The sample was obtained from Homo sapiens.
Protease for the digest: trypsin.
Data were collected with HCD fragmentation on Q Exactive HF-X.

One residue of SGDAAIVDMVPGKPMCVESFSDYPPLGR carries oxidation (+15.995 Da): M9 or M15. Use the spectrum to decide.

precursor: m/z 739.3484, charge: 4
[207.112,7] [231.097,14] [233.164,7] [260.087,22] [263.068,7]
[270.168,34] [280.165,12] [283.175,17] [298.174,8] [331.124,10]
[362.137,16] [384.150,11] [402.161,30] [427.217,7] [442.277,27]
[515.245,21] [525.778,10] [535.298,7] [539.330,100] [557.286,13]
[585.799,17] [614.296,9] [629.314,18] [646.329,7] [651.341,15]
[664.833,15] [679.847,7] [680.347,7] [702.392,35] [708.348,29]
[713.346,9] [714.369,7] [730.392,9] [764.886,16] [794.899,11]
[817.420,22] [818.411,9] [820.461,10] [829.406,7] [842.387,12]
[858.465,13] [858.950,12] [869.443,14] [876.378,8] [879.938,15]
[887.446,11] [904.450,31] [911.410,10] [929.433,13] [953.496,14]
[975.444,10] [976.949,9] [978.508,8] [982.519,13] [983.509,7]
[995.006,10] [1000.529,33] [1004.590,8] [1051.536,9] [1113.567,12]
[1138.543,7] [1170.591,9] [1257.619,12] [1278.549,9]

Supporting ion data: b13(2+) at 629.314, b10 at 975.444 and b13 at 1257.619. Fit: M9, not M15. M9 carries the modification: SGDAAIVDM[Oxidation]VPGKPMCVESFSDYPPLGR.

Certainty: 99%
Identified fragments: 539.330: y5; 702.392: y6; 270.168: y5(2+); 904.450: y8; 402.161: b5; 442.277: y4; 817.420: y7; 260.087: b3; 515.245: b6; 629.314: b13(2+); 283.175: internal-PGK; 362.137: internal-VDM[Oxidation]; 1257.619: b13; 384.150: b5-H2O; 975.444: b10; 331.124: b4; 876.378: b9; 263.068: internal-DM[Oxidation]; 1138.543: y10